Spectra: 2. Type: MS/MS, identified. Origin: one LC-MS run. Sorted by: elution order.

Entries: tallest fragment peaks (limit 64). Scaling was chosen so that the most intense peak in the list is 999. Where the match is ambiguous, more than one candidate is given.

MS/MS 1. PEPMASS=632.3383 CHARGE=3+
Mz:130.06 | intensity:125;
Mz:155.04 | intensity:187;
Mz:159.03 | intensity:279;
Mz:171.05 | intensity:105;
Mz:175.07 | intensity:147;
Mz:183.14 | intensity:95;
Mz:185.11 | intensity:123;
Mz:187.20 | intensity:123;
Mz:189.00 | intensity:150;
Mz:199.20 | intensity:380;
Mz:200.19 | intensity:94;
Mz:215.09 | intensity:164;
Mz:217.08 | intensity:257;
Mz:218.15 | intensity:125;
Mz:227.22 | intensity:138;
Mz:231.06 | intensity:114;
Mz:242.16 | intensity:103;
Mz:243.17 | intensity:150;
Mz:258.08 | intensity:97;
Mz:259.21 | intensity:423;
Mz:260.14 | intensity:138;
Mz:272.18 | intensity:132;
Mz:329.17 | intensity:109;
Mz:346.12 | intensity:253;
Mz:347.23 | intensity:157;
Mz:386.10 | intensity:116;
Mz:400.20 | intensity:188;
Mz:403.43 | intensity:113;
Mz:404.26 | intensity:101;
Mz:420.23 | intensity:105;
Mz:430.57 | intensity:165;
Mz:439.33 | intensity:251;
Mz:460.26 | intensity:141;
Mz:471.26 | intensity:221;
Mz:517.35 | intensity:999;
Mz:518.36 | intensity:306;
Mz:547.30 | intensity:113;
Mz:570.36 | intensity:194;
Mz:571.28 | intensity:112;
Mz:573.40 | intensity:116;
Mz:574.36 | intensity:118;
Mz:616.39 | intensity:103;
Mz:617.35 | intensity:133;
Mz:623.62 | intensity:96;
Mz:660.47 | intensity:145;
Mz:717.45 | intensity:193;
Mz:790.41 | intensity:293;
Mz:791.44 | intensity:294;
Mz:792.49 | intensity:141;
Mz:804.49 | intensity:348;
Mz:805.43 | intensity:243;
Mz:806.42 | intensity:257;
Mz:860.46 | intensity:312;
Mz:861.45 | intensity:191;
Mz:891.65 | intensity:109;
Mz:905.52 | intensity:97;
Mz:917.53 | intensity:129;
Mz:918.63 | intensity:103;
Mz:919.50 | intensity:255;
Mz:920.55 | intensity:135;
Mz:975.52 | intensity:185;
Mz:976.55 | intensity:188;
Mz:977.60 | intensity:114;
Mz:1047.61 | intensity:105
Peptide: ILEAHQNVAQMSLIEAK
How sure: 99%
Runners-up: none
Precursor mass error: -2.7 ppm | Matched intensity: 23%
Fragment annotation:
m/z 130.06: y(1)-NH3
m/z 199.20: a(2)
m/z 227.22: b(2)
m/z 329.17: y(3)-H2O
m/z 460.26: y(4) or y(8) 2+
m/z 573.40: y(5)
m/z 660.47: y(6)
m/z 791.44: y(7)
m/z 792.49: y(7) M+1
m/z 806.42: b(7)
m/z 891.65: y(16) 2+
m/z 905.52: b(8)
m/z 919.50: y(8)
m/z 920.55: y(8) M+1
m/z 976.55: b(9)
m/z 977.60: b(9) M+1

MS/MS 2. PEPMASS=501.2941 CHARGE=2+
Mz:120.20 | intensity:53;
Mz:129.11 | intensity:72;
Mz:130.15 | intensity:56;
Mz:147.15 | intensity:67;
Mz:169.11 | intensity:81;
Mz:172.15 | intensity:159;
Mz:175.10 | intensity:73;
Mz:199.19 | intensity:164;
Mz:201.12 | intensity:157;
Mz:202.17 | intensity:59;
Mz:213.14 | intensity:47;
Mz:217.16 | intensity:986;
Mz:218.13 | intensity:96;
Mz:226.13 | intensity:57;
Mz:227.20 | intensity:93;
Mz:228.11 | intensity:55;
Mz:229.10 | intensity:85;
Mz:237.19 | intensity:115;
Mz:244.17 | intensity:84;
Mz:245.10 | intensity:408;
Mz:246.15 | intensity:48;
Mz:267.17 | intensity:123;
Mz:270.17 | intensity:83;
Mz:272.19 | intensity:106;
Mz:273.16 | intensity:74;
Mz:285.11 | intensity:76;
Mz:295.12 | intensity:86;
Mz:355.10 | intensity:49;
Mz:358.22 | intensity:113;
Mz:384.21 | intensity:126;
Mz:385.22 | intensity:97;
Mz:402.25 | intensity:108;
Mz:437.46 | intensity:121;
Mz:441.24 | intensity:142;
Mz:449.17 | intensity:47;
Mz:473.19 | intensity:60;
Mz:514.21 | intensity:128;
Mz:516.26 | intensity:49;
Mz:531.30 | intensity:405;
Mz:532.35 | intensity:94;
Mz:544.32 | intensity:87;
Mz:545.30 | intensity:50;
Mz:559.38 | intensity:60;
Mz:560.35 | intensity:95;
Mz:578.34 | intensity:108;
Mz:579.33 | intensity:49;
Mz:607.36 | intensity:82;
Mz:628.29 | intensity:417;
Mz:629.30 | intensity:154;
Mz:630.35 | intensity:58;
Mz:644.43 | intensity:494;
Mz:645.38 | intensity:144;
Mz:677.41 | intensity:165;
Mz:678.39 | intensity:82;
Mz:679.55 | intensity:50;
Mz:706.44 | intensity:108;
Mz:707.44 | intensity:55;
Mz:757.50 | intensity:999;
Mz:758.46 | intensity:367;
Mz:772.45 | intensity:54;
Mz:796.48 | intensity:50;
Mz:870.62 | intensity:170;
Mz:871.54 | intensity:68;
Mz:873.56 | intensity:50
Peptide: MLLIENLR
How sure: 95%
Runners-up: none
Precursor mass error: -0.3 ppm | Matched intensity: 52%
Fragment annotation:
m/z 175.10: y(1)
m/z 217.16: a(2)
m/z 227.20: b(2)-H2O
m/z 245.10: b(2)
m/z 270.17: y(2)-H2O
m/z 358.22: b(3)
m/z 384.21: y(3)-H2O
m/z 402.25: y(3)
m/z 531.30: y(4)
m/z 532.35: y(4) M+1
m/z 644.43: y(5)
m/z 645.38: y(5) M+1
m/z 757.50: y(6)
m/z 758.46: y(6) M+1
m/z 870.62: y(7)
m/z 871.54: y(7) M+1

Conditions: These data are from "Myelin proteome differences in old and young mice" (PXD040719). The sample is from Mus musculus. Sample conditions: strain: C57BL/6J; material: sciatic nerve myelin fraction (pooled nerves); extract: myelin isolated by sucrose gradient ultracentrifugation. Protease for the digest: trypsin. Acquired on Orbitrap Fusion Lumos with HCD. Expect fragment mass errors of up to 0.5 m/z.